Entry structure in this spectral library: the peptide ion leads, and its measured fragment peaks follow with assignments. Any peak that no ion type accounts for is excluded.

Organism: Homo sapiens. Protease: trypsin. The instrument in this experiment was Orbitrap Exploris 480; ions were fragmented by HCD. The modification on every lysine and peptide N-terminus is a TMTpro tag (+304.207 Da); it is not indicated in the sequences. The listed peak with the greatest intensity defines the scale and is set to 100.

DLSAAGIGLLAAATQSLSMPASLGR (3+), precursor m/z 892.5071
232.1406	16	y2
305.2142	16	intact tag
600.3459	66	y6
691.3938	22	b4
731.3869	18	y7
762.4318	30	b5
818.4153	33	y8
819.4553	100	b6
931.5004	21	y9
932.5395	27	b7
989.5583	68	b8
1018.5344	35	y10
1102.6421	28	b9
1146.5939	14	y11
1247.6428	22	y12
1318.6785	21	y13
Confidence in the match: 0.90

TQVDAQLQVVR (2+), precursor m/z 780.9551
112.0872	8	immonium R-NH3
158.0927	9	y1-NH3
175.1192	63	y1
305.2148	33	intact tag
406.2629	11	b1
534.3193	11	b2
633.3909	7	b3
748.4169	19	b4
813.4944	100	y7
819.4512	9	b5
928.5210	13	y8
947.5116	19	b6
1155.6516	11	y10
Confidence in the match: 0.99

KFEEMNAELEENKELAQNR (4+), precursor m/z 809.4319
120.0809	34	immonium F
158.0923	15	y1-NH3
175.1189	100	y1
272.1351	15	y2-NH3
289.1621	22	y2
305.2145	79	intact tag
369.2602	15	b1++
417.2185	14	y3
488.2567	43	y4
571.8380	32	b4++
601.3415	60	y5
637.3577	22	b5++
694.3797	34	b6++
729.8991	21	b7++
730.3877	30	y6
794.4205	42	b8++
Confidence in the match: 0.99

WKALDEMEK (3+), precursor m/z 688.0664
159.0916	20	immonium W
305.2146	100	intact tag
451.3194	68	y1
462.3002	17	b2++
463.2985	35	a1
491.2938	28	b1
580.3618	26	y2
611.8743	18	b5++
676.3976	25	b6++
711.4029	24	y3
806.4362	11	b8++
840.4476	37	y4
955.4711	21	y5
1068.5507	14	y6
1139.5909	23	y7
Confidence in the match: 0.99